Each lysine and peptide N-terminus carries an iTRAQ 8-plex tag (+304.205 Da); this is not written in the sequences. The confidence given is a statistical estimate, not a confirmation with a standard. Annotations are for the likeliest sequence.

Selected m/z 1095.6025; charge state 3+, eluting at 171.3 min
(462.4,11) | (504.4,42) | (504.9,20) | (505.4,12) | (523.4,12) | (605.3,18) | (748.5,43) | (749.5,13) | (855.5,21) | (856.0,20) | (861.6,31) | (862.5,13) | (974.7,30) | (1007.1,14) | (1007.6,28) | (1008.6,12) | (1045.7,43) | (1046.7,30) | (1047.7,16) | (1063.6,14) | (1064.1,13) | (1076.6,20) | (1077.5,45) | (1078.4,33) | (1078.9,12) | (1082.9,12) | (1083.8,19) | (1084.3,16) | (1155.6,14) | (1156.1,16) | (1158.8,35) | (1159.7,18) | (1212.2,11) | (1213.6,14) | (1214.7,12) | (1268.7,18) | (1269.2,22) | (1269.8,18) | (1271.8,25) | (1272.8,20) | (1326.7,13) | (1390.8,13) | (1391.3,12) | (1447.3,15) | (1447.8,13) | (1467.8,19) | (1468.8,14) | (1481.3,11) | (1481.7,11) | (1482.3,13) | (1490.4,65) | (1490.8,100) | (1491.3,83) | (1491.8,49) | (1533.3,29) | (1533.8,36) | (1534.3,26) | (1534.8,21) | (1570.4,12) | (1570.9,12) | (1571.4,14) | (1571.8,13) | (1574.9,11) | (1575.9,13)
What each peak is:
748.5	b4
1045.7	b7
504.4	y6(2+)
1158.8	b8
861.6	b5
974.7	b6
1046.7	b7 13C
1007.6	y6
1271.8	b9
855.5	y12(2+)
1272.8	b9 13C
1467.8	y10
1159.7	b8 13C
605.3	a3
1268.7	y20(2+)
1063.6	y16(2+)
1007.1	y15(2+)
1155.6	y18(2+)
1468.8	y10 13C
1575.9	b12 13C
749.5	b4 13C
862.5	b5 13C
1008.6	y6 13C
462.4	y4
1212.2	y19(2+)
1574.9	b12
Likeliest peptide: SLQDIIAILGMDELSEEDKLTVSR with an M+1 precursor
Estimated confidence: 90%
Theoretical neutral mass: 3282.7842 Da; Explained intensity: 38%; Protein's organism: Homo sapiens; Neutral mass: 3283.786 Da (M+1 peak); Order not shown by the fragments: S1-D4, G10-D12, E13-L14, S15-D18, K19-L20, T21-R24

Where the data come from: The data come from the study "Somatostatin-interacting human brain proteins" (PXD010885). This one is from Homo sapiens. Sample conditions: material: brain frontal lobe extract; clinical group: non-dementia postmortem; extract: streptavidin affinity capture eluate with biotinylated somatostatin peptide baits; mixed baits: SST28, SST14, SST14Δ7–10 control. Digested with trypsin. The peptide ions were fragmented by CID; the mass spectrometer was Orbitrap Fusion ETD. Expect fragment mass errors of up to 0.5 m/z.